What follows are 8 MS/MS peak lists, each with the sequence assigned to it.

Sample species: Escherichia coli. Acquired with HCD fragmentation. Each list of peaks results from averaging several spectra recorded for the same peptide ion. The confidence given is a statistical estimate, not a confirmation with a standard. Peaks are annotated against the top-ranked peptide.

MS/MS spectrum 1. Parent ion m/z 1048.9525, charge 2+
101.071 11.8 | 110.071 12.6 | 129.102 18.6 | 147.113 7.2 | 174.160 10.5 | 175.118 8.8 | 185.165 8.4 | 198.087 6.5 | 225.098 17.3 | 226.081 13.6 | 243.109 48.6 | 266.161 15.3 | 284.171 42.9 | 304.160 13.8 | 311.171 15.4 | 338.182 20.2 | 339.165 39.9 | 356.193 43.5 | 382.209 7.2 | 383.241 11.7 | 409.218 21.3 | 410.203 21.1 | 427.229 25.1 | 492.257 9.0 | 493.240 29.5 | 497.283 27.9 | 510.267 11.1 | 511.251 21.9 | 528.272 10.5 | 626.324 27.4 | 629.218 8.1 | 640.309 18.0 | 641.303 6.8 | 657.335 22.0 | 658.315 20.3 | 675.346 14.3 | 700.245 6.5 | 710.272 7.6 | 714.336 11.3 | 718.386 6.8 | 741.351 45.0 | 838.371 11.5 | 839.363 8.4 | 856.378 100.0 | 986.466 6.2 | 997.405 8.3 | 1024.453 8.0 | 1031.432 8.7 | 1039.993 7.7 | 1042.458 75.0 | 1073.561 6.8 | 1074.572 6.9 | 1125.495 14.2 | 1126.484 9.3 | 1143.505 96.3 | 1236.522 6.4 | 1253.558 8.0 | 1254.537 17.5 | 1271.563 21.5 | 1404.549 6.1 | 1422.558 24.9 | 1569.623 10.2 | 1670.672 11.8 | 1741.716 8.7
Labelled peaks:
| m/z | ion |
|---|---|
| 147.113 | y1 +K |
| 284.171 | y2 +H |
| 383.241 | y3 +V |
| 497.283 | y4 +N |
| 626.324 | y5 +E |
| 741.351 | y6 +D |
| 856.378 | y7 +D |
| 1042.458 | y8 +W |
| 1143.505 | y9 +T |
| 1271.563 | y10 +Q |
| 1422.558 | y11 +C(triox) |
| 1569.623 | y12 +F |
| 1670.672 | y13 +T |
| 1741.716 | y14 +A |
| 243.109 | b2 +QN |
| 356.193 | b3 +L |
| 427.229 | b4 +A |
| 528.272 | b5 +T |
| 675.346 | b6 +F |
| 129.102 | y1-18 |
| 266.161 | y2-18 |
| 838.371 | y7-18 |
| 1024.453 | y8-18 |
| 1125.495 | y9-18 |
| 1126.484 | y9-17 |
| 1253.558 | y10-18 |
| 1254.537 | y10-17 |
| 1404.549 | y11-18 |
| 225.098 | b2-18 |
| 226.081 | b2-17 |
| 338.182 | b3-18 |
| 339.165 | b3-17 |
| 409.218 | b4-18 |
| 410.203 | b4-17 |
| 510.267 | b5-18 |
| 511.251 | b5-17 |
| 657.335 | b6-18 |
| 658.315 | b6-17 |
| 101.071 | a1 |
| 110.071 | imm(H) |
| 839.363 | y7-18+i |
First choice: QNLATFC(triox)QTWDDENVHK
Match probability: 0.99
Modified residues: trioxidation on C7 | Calculated mass: 2095.8905 Da | Backbone bonds with an ion: 15 of 16

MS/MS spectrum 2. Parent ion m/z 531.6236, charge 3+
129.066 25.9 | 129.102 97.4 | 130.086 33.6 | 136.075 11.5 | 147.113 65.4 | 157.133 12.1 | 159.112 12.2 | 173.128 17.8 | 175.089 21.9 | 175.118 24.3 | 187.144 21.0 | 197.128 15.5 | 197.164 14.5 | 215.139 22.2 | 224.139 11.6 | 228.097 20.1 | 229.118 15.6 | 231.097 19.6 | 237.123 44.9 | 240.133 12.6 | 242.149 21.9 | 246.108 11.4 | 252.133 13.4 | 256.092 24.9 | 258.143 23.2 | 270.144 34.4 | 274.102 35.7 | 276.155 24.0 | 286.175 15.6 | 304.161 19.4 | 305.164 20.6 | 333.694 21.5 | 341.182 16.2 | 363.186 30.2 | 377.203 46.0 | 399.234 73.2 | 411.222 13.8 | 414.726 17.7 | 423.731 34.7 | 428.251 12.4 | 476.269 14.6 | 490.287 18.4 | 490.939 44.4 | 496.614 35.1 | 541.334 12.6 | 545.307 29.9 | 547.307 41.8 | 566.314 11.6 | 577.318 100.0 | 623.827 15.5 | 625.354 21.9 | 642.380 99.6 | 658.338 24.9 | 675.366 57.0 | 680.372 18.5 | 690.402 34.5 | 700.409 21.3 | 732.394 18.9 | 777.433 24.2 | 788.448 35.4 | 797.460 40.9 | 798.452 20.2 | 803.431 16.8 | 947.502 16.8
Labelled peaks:
| m/z | ion |
|---|---|
| 147.113 | y1 +K |
| 276.155 | y2 +E |
| 377.203 | y3 +T |
| 490.287 | y4 +I |
| 577.318 | y5 +S |
| 690.402 | y6 +L |
| 777.433 | y7 +S |
| 428.251 | b4 |
| 541.334 | b5 +I |
| 129.102 | y1-18 |
| 130.086 | y1-17 |
| 258.143 | y2-18 |
| 411.222 | b4-17 |
First choice: KIDAIMS(cam)SLSITEK
Match probability: 0.99
Modified residues: carbamidomethylation on S7 | Calculated mass: 1591.8491 Da | Backbone bonds with an ion: 9 of 13 | Protein match: Histidine-binding periplasmic protein (hisJ, P0AEU0) | Species: Escherichia coli

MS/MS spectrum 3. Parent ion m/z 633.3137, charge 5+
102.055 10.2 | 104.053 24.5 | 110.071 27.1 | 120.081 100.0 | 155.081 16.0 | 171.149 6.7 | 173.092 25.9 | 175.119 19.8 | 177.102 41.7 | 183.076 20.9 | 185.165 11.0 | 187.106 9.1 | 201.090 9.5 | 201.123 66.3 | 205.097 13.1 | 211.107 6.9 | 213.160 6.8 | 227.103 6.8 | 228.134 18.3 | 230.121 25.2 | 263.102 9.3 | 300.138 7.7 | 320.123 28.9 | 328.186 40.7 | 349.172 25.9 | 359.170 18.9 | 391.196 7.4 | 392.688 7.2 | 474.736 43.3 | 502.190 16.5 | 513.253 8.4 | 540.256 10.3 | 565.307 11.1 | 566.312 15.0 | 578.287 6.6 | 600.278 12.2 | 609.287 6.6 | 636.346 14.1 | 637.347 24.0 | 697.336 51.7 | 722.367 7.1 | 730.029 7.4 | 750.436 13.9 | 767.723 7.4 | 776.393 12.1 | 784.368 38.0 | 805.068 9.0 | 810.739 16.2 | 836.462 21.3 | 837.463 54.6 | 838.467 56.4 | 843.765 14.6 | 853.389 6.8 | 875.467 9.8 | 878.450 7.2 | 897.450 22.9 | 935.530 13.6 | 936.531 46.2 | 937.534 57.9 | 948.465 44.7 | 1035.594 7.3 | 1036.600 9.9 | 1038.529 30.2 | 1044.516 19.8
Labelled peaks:
| m/z | ion |
|---|---|
| 175.119 | y1 +R |
| 513.253 | y4 +SNH |
| 600.278 | y5 +S |
| 697.336 | y6 +P |
| 349.172 | y6(2+) |
| 784.368 | y7 +S |
| 392.688 | y7(2+) |
| 897.450 | y8 +L |
| 201.090 | b2 +EA |
| 205.097 | y3-17(2+) |
| 578.287 | y10-18(2+) |
| 183.076 | b2-18 |
| 502.190 | b5-18 |
| 102.055 | a1 |
| 173.092 | a2 |
| 320.123 | int(GFD) |
| 328.186 | int(DLV) |
| 110.071 | imm(H) |
| 120.081 | imm(F) |
First choice: EAGFDLVELHSAHGYLLHQF(deam)LSPSSNHR
Match probability: 0.90
Modified residues: deamidation on F20 | Calculated mass: 3161.5319 Da | Backbone bonds with an ion: 7 of 27 | Protein match: N-ethylmaleimide reductase (nemA, P77258) | Species: Escherichia coli

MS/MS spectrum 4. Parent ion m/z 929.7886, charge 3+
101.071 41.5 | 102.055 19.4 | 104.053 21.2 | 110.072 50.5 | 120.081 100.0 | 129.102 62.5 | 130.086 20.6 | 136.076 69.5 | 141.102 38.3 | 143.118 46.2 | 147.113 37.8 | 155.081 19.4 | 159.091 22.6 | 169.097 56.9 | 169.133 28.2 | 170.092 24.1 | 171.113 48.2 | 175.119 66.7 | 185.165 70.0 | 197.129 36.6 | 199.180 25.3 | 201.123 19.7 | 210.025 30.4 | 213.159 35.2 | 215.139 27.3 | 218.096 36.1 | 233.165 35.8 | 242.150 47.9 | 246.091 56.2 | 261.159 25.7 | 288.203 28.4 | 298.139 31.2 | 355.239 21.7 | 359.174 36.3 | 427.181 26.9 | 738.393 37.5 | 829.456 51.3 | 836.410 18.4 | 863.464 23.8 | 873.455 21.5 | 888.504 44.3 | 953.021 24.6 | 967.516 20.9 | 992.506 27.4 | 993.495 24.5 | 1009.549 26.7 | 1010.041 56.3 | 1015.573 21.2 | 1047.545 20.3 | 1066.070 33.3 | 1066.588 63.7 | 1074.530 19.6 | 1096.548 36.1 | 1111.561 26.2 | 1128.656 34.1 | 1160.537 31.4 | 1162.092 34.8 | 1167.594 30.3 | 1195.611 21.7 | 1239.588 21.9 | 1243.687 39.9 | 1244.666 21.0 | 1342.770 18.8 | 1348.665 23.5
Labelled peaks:
| m/z | ion |
|---|---|
| 147.113 | y1 +K |
| 261.159 | y4(2+) +NFI |
| 863.464 | y8 |
| 992.506 | y9 +E |
| 993.495 | y17(2+) |
| 1239.588 | y21(2+) |
| 213.159 | b2 +VL |
| 873.455 | b8 |
| 129.102 | y1-18 |
| 130.086 | y1-17 |
| 185.165 | a2 |
| 298.139 | int(PAE) |
| 427.181 | int(PAEE) |
| 102.055 | imm(E) |
| 110.072 | imm(H) |
| 120.081 | imm(F) |
| 136.076 | imm(Y) |
| 159.091 | imm(W) |
First choice: VLPAEEYAEIHWDQ(deam)LEAGDVNFIK
Match probability: 0.90
Modified residues: deamidation on Q14 | Calculated mass: 2786.3439 Da | Backbone bonds with an ion: 8 of 23

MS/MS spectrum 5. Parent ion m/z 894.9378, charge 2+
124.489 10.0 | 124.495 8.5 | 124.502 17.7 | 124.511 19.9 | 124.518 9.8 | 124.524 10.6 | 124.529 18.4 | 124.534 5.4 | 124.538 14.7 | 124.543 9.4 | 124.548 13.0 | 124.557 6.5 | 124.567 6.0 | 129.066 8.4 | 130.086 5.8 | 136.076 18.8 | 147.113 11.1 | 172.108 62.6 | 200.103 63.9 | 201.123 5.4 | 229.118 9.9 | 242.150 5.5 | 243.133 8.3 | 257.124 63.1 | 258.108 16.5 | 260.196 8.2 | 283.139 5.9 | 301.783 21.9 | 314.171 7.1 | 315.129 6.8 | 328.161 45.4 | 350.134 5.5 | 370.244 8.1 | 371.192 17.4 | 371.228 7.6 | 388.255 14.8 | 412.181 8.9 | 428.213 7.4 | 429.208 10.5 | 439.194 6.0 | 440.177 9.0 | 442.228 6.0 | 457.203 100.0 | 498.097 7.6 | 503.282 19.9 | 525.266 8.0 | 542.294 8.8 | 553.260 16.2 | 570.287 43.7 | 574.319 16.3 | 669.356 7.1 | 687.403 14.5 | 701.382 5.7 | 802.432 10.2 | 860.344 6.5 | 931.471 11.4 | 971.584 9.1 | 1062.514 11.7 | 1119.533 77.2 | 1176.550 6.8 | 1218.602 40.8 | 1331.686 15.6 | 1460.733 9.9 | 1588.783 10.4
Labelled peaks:
| m/z | ion |
|---|---|
| 147.113 | y1 +K |
| 260.196 | y2 +I |
| 388.255 | y3 +Q |
| 503.282 | y4 +D |
| 574.319 | y5 +A |
| 687.403 | y6 +L |
| 802.432 | y7 +D |
| 931.471 | y8 +E |
| 1062.514 | y9 +M |
| 1119.533 | y10 +G |
| 1218.602 | y11 +V |
| 1331.686 | y12 +L |
| 1460.733 | y13 +E |
| 1588.783 | y15 +GA |
| 258.108 | b3 +(cm)-AAG |
| 130.086 | y1-17 |
| 370.244 | y3-18 |
| 371.228 | y3-17 |
| 440.177 | b5-18 |
| 553.260 | b6-18 |
| 200.103 | int(AGA) |
| 314.171 | int(AEL) |
| 315.129 | int(ADQ) |
| 371.192 | int(GAEL) |
| 428.213 | int(LADQ) |
First choice: (cm)-AAGAELVGMEDLADQIK
Match probability: 0.99
Modified residues: carboxymethylation on the N-terminus | Calculated mass: 1787.8611 Da | Backbone bonds with an ion: 15 of 16 | Protein match: Large ribosomal subunit protein uL1 (rplA, P0A7L0) | Species: Escherichia coli

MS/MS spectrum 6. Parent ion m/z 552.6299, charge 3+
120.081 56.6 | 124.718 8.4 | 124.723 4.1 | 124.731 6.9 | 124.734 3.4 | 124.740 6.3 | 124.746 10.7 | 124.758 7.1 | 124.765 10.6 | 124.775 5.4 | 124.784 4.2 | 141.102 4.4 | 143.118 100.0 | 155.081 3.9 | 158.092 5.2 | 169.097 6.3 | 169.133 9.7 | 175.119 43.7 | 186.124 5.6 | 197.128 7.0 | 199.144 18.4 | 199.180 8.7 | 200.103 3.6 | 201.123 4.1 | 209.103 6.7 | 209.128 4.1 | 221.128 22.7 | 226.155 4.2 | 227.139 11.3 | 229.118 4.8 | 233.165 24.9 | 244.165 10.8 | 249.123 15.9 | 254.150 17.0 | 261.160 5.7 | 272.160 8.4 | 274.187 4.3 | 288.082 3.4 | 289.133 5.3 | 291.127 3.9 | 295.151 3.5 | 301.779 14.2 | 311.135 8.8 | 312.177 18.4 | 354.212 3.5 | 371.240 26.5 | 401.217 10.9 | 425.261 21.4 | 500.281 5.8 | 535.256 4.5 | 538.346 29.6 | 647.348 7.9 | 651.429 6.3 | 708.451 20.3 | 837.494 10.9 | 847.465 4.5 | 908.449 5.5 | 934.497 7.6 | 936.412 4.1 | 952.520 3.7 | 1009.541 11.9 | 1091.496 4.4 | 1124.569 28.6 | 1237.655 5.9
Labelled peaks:
| m/z | ion |
|---|---|
| 175.119 | y1 +R |
| 312.177 | y2 +H |
| 425.261 | y3 +L |
| 538.346 | y4 +L |
| 651.429 | y5 +I |
| 708.451 | y6 +G |
| 837.494 | y7 +E |
| 952.520 | y8 +D |
| 1009.541 | y9 +G |
| 1124.569 | y10 +D |
| 1237.655 | y11 +I |
| 272.160 | b2 +IT(cam) |
| 158.092 | y1-17 |
| 295.151 | y2-17 |
| 261.160 | y4-17(2+) |
| 254.150 | b2-18 |
| 401.217 | b3-18 |
| 244.165 | a2 |
| 201.123 | int(ID-28) |
| 229.118 | int(ID) |
| 288.082 | int(DGD) |
| 120.081 | imm(F) |
First choice: IT(cam)FIDGDEGILLHR
Match probability: 0.99
Modified residues: carbamidomethylation on T2 | Calculated mass: 1654.8679 Da | Backbone bonds with an ion: 12 of 13 | Protein match: Citrate synthase (gltA, P0ABH7) | Species: Escherichia coli

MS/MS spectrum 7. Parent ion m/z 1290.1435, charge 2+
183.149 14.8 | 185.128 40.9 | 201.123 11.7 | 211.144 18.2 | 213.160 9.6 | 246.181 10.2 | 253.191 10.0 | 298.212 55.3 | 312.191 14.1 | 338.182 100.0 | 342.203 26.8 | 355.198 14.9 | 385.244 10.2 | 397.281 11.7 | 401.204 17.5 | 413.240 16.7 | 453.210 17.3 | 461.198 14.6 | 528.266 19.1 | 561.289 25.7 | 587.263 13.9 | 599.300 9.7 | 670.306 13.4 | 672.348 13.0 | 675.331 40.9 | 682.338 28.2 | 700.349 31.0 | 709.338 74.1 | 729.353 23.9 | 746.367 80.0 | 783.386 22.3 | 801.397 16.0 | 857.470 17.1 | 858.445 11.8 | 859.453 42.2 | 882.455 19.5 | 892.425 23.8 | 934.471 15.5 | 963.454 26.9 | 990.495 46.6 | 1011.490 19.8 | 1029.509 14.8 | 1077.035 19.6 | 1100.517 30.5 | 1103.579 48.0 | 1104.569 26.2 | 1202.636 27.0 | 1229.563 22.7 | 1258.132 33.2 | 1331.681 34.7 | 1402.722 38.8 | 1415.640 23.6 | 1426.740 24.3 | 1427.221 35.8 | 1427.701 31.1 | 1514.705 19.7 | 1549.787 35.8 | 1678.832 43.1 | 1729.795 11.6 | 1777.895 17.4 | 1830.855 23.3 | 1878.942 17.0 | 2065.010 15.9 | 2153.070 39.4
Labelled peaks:
| m/z | ion |
|---|---|
| 246.181 | y2 +VK |
| 561.289 | y5 +GEE |
| 675.331 | y6 +N |
| 746.367 | y7 +A |
| 859.453 | y8 +I |
| 990.495 | y9 +M |
| 1103.579 | y10 +L |
| 1202.636 | y11 +V |
| 1331.681 | y12 +E |
| 1402.722 | y13 +A |
| 342.203 | b3 +LDI |
| 413.240 | b4 +A |
| 700.349 | b7 +TGE |
| 801.397 | b8 +T |
| 1029.509 | b10 +VE |
| 682.338 | b7-18 |
| 783.386 | b8-18 |
| 882.455 | b9-18 |
| 1011.490 | b10-18 |
| 201.123 | a2 |
| 385.244 | a4 |
| 672.348 | a7 |
| 401.204 | int(DIAT) |
| 1104.569 | y10+i |
First choice: LDIATGETVEF(deam)AEVLMIANGEEVK
Match probability: 0.99
Modified residues: deamidation on F11 | Calculated mass: 2578.2724 Da | Backbone bonds with an ion: 15 of 23 | Protein match: Large ribosomal subunit protein bL21 (rplU, P0AG48) | Species: Escherichia coli

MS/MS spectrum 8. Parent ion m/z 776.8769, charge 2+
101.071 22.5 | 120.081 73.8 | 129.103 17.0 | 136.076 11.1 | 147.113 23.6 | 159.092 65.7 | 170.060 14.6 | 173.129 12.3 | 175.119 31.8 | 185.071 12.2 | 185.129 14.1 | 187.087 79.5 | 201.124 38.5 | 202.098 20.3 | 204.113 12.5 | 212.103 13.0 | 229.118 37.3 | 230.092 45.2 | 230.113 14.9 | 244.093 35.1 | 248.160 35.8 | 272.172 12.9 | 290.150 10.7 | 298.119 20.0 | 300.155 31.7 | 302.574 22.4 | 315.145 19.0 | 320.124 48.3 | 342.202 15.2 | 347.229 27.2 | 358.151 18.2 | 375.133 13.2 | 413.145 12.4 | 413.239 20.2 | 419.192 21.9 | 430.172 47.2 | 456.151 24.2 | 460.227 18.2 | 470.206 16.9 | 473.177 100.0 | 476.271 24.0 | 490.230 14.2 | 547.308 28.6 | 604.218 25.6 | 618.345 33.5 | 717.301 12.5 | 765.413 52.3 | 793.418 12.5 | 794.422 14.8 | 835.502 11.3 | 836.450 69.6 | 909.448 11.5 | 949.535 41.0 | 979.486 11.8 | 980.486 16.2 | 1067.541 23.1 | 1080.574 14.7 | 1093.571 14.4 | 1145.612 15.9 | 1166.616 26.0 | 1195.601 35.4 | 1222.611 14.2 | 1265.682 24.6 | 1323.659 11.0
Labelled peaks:
| m/z | ion |
|---|---|
| 147.113 | y1 +K |
| 248.160 | y2 +T |
| 347.229 | y3 +V |
| 476.271 | y4 +E |
| 547.308 | y5 +A |
| 618.345 | y6 +A |
| 765.413 | y7 +F |
| 836.450 | y8 +A |
| 949.535 | y9 +L |
| 1080.574 | y10 +M |
| 1195.601 | y11 +D |
| 1323.659 | y12 +Q |
| 230.092 | b1 +(carb)-W |
| 358.151 | b2 +Q |
| 473.177 | b3 +D |
| 604.218 | b4 +M |
| 717.301 | b5 +L |
| 129.103 | y1-18 |
| 456.151 | b3-17 |
| 202.098 | a1 |
| 173.129 | int(VT-28) |
| 185.129 | int(LA) |
| 201.124 | int(VT) |
| 229.118 | int(EV) |
| 244.093 | int(QD) |
| 290.150 | int(AFA) |
| 300.155 | int(AEV) |
| 375.133 | int(QDM) |
| 419.192 | int(FAAE) |
| 101.071 | imm(Q) |
| 120.081 | imm(F) |
| 159.092 | imm(W) |
First choice: (carb)-WQDMLAFAAEVTK
Match probability: 0.99
Modified residues: carbamylation on the N-terminus | Calculated mass: 1551.7392 Da | Backbone bonds with an ion: 12 of 12 | Protein match: ATP synthase subunit delta (atpH, P0ABA4) | Species: Escherichia coli